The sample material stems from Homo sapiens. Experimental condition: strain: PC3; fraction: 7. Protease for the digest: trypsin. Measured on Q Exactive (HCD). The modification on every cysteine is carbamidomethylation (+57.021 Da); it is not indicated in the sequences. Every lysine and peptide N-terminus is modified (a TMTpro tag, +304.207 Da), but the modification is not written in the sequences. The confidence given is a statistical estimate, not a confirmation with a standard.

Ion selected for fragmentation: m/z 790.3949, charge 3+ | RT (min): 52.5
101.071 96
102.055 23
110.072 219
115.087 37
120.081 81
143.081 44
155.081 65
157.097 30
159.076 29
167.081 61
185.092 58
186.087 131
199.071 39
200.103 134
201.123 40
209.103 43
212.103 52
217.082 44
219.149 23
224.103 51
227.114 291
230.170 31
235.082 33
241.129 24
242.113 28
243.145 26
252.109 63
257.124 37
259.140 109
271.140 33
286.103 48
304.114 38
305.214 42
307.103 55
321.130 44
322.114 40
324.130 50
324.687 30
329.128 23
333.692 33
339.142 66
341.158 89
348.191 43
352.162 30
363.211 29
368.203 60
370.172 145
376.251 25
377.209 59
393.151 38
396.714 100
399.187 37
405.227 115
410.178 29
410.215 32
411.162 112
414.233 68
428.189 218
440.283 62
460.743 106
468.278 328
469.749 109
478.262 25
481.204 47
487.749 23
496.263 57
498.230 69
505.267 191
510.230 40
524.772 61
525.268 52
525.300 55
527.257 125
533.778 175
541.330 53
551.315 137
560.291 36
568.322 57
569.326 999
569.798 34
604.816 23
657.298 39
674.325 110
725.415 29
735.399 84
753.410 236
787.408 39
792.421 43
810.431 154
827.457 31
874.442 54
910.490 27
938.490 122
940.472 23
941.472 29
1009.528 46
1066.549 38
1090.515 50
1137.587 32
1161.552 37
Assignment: YTPSGQAGAAASESLFVSNHA (0.99)
PTMs: only the fixed ones
Error: +0.4 ppm
Share of listed intensity explained: 71%
Protein match: Fructose-bisphosphate aldolase A (ALDOA, P04075)
Residues: 343-363
Observed mass: 2368.163 Da
Order not shown by the fragments: P3-S4, S12-E13, H20-A21
Annotation:
m/z 227.114: y(2)
m/z 341.158: y(3)
m/z 428.189: y(4)
m/z 527.257: y(5)
m/z 674.325: y(6)
m/z 787.408: y(7)
m/z 874.442: y(8)
m/z 1090.515: y(10)
m/z 1161.552: y(11)
m/z 468.278: b(1)
m/z 569.326: b(2)
m/z 753.410: b(4)
m/z 810.431: b(5)
m/z 938.490: b(6)
m/z 1009.528: b(7)
m/z 1066.549: b(8)
m/z 1137.587: b(9)
m/z 209.103: y(2)-H2O
m/z 324.130: y(3)-NH3
m/z 410.178: y(4)-H2O
m/z 411.162: y(4)-NH3
m/z 510.230: y(5)-NH3
m/z 657.298: y(6)-NH3
m/z 551.315: b(2)-H2O
m/z 735.399: b(4)-H2O
m/z 792.421: b(5)-H2O
m/z 440.283: a(1)
m/z 541.330: a(2)
m/z 725.415: a(4)
m/z 910.490: a(6)
m/z 115.087: internal AA-CO
m/z 143.081: internal AA
m/z 157.097: internal PS-CO
m/z 159.076: internal AS
m/z 167.081: internal PS-H2O
m/z 185.092: internal PS
m/z 186.087: internal GQ
m/z 199.071: internal SE-H2O
m/z 200.103: internal QA
m/z 201.123: internal SL
m/z 217.082: internal SE
m/z 224.103: internal PSG-H2O
m/z 242.113: internal PSG
m/z 252.109: internal NH
m/z 257.124: internal GQA
m/z 271.140: internal AGAA
m/z 286.103: internal SES-H2O
m/z 304.114: internal SES
m/z 321.130: internal SNH-H2O
m/z 339.142: internal SNH
m/z 348.191: internal SLF
m/z 370.172: internal PSGQ
m/z 498.230: internal PSGQAG
m/z 101.071: immonium Q
m/z 102.055: immonium E
m/z 110.072: immonium H
m/z 120.081: immonium F
m/z 305.214: whole tag